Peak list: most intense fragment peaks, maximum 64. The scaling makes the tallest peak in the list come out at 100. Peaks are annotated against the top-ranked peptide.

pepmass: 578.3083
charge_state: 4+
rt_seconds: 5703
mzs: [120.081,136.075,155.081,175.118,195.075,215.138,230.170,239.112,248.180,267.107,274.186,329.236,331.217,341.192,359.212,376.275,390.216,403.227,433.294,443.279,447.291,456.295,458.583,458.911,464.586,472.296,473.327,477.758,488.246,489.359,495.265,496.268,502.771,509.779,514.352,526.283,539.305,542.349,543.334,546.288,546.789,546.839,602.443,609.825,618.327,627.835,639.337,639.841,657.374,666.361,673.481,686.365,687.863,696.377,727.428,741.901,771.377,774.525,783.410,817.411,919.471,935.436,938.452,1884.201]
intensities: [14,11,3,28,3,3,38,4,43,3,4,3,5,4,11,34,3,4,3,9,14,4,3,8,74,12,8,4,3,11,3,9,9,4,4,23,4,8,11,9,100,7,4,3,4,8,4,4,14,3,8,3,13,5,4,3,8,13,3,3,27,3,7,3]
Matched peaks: {"y1": 175.118, "y3": 403.227, "y9(2+)": 477.758, "y10(2+)": 526.283, "y13(2+)": 696.377, "y13(3+)": 464.586, "b1": 359.212, "b2": 472.296, "b3": 543.334, "b4": 657.374, "b6": 919.471, "y7-NH3": 783.410, "y12-NH3(2+)": 639.337, "y13-NH3(2+)": 687.863, "a1": 331.217, "PSR internal": 341.192, "PSRPG internal": 495.265, "imm(F)": 120.081, "cleaved tag": 230.170, "y12-NH3(2+)+i": 639.841}
Shortlist:
* [+229.1629]-ELANFDPSRPGPPSGRVER - 99%
PTMs: a TMT 6/10/11-plex tag on the N-terminus
Mass error: -1.7 ppm
Bonds covered: 9 of 18
Protein match: Lipolysis-stimulated lipoprotein receptor (LSR, Q86X29)
Order not shown by the fragments: F5-D6, P7-R9, G11-R16, V17-E18

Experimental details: organism=Homo sapiens. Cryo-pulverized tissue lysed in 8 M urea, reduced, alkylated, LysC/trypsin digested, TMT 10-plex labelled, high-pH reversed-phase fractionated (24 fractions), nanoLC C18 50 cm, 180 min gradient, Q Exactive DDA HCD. Recorded for this sample: material: lung tissue; clinical group: never-smoker lung adenocarcinoma without EGFR or ALK alteration; extract: tryptic peptides, high-pH reversed-phase fraction, global proteome; fraction: 12. Peptides were produced with trypsin as the protease. Measured on Q Exactive (HCD).